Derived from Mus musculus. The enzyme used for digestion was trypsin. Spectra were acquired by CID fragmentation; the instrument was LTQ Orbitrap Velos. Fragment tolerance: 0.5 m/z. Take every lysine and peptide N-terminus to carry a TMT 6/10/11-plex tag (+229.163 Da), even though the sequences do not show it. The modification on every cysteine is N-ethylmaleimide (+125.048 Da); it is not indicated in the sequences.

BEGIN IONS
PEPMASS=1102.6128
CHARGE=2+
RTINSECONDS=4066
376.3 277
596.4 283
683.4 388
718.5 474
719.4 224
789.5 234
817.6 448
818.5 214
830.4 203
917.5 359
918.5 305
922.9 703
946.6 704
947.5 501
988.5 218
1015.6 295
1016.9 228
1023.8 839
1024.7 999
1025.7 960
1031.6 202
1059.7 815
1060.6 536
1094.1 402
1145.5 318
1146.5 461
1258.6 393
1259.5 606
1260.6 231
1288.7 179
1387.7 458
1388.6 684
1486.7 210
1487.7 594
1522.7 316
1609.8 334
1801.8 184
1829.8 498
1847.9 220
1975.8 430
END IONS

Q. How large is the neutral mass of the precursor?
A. Neutral mass = 2 × (m/z − 1.00728) = 2203.211 Da.

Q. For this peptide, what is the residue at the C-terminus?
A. K (lysine).

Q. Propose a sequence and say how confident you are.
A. MKVELCSFSGYK
Posterior probability: 0.99

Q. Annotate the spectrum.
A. 1059.7 [b5]; 946.6 [b4]; 922.9 [y11++]; 1060.6 [b5 iso1]; 947.5 [b4 iso1]; 718.5 [b2]; 1387.7 [y9]; 817.6 [b3]; 1094.1 [precursor-H2O++]; 1258.6 [y8]; 683.4 [y4]; 917.5 [y6]; 1145.5 [y7]; 596.4 [y3]; 376.3 [y1]; 789.5 [a3]; 719.4 [b2 iso1]; 818.5 [b3 iso1]; 1486.7 [y10]; 830.4 [y5]; 1031.6 [a5]

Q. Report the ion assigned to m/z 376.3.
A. m/z 376.3 = y1; the last residue (K), charge 1+.